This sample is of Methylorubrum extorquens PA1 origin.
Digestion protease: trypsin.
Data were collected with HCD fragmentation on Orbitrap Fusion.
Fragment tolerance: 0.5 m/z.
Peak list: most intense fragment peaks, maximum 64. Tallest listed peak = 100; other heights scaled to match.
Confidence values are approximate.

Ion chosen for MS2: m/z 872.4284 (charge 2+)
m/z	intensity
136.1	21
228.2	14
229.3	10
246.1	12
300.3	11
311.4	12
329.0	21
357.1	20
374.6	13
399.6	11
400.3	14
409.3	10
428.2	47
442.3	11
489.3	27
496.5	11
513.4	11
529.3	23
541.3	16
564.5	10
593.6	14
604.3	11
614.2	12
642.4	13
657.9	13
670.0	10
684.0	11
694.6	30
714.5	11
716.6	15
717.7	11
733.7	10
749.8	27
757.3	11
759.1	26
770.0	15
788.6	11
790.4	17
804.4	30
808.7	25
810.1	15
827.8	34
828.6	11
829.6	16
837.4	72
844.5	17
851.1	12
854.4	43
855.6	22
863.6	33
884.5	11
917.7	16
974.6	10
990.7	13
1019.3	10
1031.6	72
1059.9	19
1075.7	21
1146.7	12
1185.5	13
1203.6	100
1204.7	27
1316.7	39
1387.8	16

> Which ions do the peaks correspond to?
228.2 -> b3, 357.1 -> b4, 400.3 -> a5, 428.2 -> b5, 489.3 -> y4, 513.4 -> a6, 541.3 -> b6, 604.3 -> y5, 694.6 -> y14++, 759.1 -> y15++, 804.4 -> y7, 808.7 -> y16++, 863.6 -> parent-H2O++, 974.6 -> y9, 1031.6 -> y10, 1146.7 -> y11, 1203.6 -> y12, 1204.7 -> y12 M+1, 1316.7 -> y13, 1387.8 -> y14

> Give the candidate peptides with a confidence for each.
GAVEALGDGGLAEDDRAK - 99%

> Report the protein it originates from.
AsmA-like C-terminal domain-containing protein (KEC54_18655, A0AAX3WAH9), residues 233 to 250 (shared; other genes: 2).